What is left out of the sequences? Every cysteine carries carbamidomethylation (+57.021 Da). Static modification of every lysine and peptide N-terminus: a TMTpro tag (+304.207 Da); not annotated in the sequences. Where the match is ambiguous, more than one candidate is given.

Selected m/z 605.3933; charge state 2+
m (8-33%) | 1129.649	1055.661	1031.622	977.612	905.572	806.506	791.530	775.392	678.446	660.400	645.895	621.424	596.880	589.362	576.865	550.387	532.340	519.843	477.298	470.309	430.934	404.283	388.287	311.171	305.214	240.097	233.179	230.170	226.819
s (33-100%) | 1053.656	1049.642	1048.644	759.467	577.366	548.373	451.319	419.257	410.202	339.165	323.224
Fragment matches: y(1) +K (451.319); y(2) +V (550.387); y(3) +A (621.424); y(4) +G (678.446); y(5) +L (791.530); b(2) +GG (419.257); b(3) +L (532.340); b(4) +G (589.362); b(5) +A (660.400); b(6) +V (759.467); parent-NH3 2+ (596.880); intact tag (305.214)
Ranking:
  GGLGAVK - strong, 95%
Modified residues: only the fixed ones | Formula: C42[13C]14H98N10[15N]4O14 | Error: -1.4 ppm | Precursor neutral mass: 1208.772 Da | Order not shown by the fragments: G1-G2

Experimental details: Proteolytic enzyme: trypsin. Source instrument: Orbitrap Fusion Lumos.